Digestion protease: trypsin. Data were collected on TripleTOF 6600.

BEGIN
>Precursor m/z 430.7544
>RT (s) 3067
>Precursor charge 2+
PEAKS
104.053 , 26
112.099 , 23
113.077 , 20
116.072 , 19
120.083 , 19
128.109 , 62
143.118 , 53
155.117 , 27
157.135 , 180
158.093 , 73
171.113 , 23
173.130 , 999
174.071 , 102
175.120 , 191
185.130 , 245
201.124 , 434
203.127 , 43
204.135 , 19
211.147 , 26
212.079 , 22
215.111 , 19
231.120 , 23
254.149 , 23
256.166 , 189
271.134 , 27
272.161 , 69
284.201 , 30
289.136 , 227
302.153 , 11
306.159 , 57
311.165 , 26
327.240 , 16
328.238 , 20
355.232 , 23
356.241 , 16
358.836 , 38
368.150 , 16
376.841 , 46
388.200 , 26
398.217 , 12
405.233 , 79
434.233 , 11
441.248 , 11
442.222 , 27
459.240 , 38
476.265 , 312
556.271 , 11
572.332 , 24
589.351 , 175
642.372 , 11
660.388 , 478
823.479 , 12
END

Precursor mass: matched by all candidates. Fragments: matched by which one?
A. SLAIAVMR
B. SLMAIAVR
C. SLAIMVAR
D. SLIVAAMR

A

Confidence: near certain, 99%
What each peak is:
104.053  immonium M
143.118  AV-CO internal
157.135  LA-CO internal
158.093  y(1)-NH3
171.113  AV internal
173.130  a(2)
175.120  y(1)
185.130  LA internal
201.124  b(2)
254.149  b(3)-H2O
256.166  AIA internal
272.161  b(3)
289.136  y(2)-NH3
302.153  AVM internal
306.159  y(2)
388.200  y(3)-NH3
405.233  y(3)
459.240  y(4)-NH3
476.265  y(4)
572.332  y(5)-NH3
589.351  y(5)
660.388  y(6)